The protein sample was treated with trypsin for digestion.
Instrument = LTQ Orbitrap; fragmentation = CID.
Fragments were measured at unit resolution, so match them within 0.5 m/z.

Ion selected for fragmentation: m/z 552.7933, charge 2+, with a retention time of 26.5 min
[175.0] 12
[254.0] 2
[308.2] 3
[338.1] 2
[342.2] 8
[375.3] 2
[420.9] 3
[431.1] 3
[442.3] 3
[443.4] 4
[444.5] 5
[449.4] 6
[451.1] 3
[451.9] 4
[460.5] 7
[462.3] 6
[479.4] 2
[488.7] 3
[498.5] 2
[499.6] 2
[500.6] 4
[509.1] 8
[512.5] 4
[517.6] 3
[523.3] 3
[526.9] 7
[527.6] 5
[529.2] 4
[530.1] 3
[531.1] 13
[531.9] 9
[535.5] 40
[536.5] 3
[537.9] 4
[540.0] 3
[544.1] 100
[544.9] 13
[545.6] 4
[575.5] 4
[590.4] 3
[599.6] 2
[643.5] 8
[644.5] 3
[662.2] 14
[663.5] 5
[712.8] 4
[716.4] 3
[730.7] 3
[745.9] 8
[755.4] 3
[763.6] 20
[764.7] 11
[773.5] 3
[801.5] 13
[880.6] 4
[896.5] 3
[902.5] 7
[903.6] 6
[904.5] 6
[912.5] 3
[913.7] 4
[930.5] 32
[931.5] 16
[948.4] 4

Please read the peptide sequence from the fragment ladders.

Neutral mass 1103.572 Da (precursor m/z 552.7933, 2+).

Reading the y ions from the C-terminus, with water plus a proton (19.018) as the start:
y1 175.0: +156.0 = R
y3 375.3: +200.3 = a gap that could be A + E, or L/I + S, or T + V
y4 462.3: +87.0 = S
y5 575.5: +113.2 = L/I
y6 662.2: +86.7 = S
y7 763.6: +101.4 = T
Beyond the last y ion, up to the whole peptide (MH+): 341.0 = a stretch that the mass alone does not identify

Stepping through the b ions from the N-terminus, beginning from a proton (1.007):
b? 342.2: +341.2 = a stretch that the mass alone does not identify
b? 443.4: +101.2 = T
b? 643.5: +200.1 = a gap that could be A + E, or L/I + S, or T + V
b? 801.5: +158.0 = a gap that could be A + S, or G + T
b? 930.5: +129.0 = E
Whole peptide (MH+, less water) minus the last b ion: 156.1 = R

Between the cleavages of b 801.5 and y 375.3, by the precursor mass: 71.2 = A

Partial sequence: [341.2 Da]TSLSAER. Leu and Ile weigh the same, so both are written L.

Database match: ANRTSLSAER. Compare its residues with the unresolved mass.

341.2 Da is ANR, whose residues add up to 341.181.
Its calculated mass is 1103.568 Da, and the precursor gives 1103.572.

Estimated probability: 99%
Peak labels: 175.0 -> y1; 342.2 -> b3; 375.3 -> y3; 443.4 -> b4; 462.3 -> y4; 544.1 -> precursor-H2O++; 575.5 -> y5; 643.5 -> b6; 662.2 -> y6; 763.6 -> y7; 764.7 -> y7 iso1; 801.5 -> b8; 912.5 -> b9-H2O; 930.5 -> b9; 931.5 -> b9 iso1